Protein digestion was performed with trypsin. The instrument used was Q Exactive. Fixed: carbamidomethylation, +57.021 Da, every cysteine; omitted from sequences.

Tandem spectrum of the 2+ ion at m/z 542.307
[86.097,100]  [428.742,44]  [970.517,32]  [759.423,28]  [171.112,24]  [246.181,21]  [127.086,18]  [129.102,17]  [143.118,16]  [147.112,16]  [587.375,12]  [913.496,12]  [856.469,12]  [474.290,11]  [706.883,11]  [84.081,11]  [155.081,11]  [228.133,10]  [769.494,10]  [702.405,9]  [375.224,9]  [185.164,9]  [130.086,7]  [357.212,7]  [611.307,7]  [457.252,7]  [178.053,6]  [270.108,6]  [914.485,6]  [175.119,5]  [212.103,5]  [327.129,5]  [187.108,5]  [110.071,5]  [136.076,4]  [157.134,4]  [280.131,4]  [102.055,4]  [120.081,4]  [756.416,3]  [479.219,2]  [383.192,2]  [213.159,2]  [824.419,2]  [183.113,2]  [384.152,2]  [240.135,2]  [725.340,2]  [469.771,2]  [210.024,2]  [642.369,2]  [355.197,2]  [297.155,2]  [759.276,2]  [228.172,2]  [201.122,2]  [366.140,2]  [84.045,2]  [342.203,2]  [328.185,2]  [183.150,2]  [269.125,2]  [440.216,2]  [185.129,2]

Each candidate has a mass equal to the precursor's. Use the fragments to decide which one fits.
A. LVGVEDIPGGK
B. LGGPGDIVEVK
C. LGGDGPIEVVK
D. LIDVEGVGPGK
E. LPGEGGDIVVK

Choice B, LGGPGDIVEVK.

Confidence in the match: high, 99%
Marked peaks: 84.05 is Imm-E-H2O | 84.08 is Imm-K-NH3 | 86.10 is Imm-L/I | 102.06 is Imm-E | 127.09 is int(GP-CO) | 129.10 is y1-H2O+ | 130.09 is y1-NH3+ | 143.12 is a2+ | 147.11 is y1+ | 155.08 is int(GP) | 171.11 is b2+ | 185.16 is int(IV-CO) | 212.10 is int(GGP) | 213.16 is int(IV) | 228.13 is b3+ | 228.17 is y2-H2O+ | 246.18 is y2+ | 269.13 is int(GGPG) | 270.11 is int(PGD) | 327.13 is int(GPGD) | 328.19 is int(DIV) | 342.20 is int(IVE) | 357.21 is y3-H2O+ | 375.22 is y3+ | 383.19 is int(PGDI) | 428.74 is y8++ | 457.25 is y9++ | 474.29 is y4+ | 479.22 is b6-H2O+ | 587.38 is y5+ | 702.41 is y6+ | 759.42 is y7+ | 856.47 is y8+ | 913.50 is y9+ | 970.52 is y10+